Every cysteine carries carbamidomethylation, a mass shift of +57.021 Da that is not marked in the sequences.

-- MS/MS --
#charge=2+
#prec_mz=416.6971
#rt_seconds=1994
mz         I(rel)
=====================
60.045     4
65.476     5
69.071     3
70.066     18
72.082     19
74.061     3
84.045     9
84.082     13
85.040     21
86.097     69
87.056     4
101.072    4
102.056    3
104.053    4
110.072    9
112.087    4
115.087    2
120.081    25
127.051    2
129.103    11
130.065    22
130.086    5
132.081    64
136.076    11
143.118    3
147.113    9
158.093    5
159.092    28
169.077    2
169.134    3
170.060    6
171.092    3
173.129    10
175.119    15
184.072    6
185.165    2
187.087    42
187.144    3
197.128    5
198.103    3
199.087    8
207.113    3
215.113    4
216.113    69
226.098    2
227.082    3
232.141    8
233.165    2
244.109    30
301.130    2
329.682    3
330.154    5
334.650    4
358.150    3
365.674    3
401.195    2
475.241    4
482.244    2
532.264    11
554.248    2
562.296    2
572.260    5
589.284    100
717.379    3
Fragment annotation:
m/z 112.087: immonium R-NH3
m/z 158.093: y1-NH3
m/z 159.092: immonium W
m/z 175.119: y1
m/z 215.113: y2-NH3
m/z 216.113: a2
m/z 226.098: b2-H2O
m/z 232.141: y2
m/z 244.109: b2
m/z 301.130: b3
m/z 330.154: a4
m/z 358.150: b4
m/z 401.195: y3-NH3
m/z 475.241: y4
m/z 532.264: y5
m/z 572.260: y6-NH3
m/z 589.284: y6
Call: GWGGGWGR, secure
Modified residues: none
Elemental formula: C38H49N13O9
Theoretical neutral mass: 831.3776 Da
Share of listed intensity explained: 39%
Cleavages seen: 5 of 7
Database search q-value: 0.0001
Stretches of unproven order: G1-W2, G5-W6

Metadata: Protein digestion was performed with trypsin. The data were collected using HCD fragmentation.